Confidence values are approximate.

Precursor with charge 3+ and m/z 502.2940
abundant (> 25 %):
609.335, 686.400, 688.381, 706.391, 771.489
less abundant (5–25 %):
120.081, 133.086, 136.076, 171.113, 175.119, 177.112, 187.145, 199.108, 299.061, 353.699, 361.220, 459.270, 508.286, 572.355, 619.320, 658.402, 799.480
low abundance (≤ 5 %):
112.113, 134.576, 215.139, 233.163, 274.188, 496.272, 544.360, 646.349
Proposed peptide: [Acetyl]-RFILNLPTFSVR, 85%
Share of listed intensity explained: 85%
Measured neutral mass: 1503.860 Da
Identified fragments: {"immonium F": 120.08, "internal-PT-CO": 171.11, "y1": 175.12, "internal-PT": 199.11, "y2": 274.19, "y6++": 353.70, "y3": 361.22, "b3": 459.27, "y4": 508.29, "a4": 544.36, "b4": 572.36, "y5": 609.34, "a5": 658.40, "b5": 686.40, "y6-H2O": 688.38, "y6": 706.39, "a6": 771.49, "b6": 799.48}

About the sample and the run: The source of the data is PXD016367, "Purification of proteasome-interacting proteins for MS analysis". Source organism: Homo sapiens. The study screens for proteins that interact with the proteasome in human HCT116 cells. Cells with an endogenous PSMD6-EGFP-3xFLAG knock-in and untagged wild-type cells were formaldehyde cross-linked, and proteasome complexes were affinity-purified with anti-FLAG beads for LC-MS/MS, with wild type as the background control. Experimental condition: strain: HCT116; material: cells; genotype: PSMD6-EGFP-3xFLAG knock-in (homozygous); treatment: formaldehyde cross-linking 0.2%; extract: anti-FLAG pull-down, FLAG peptide elution. Protease used: trypsin. Which instrument and fragmentation? Q Exactive and HCD.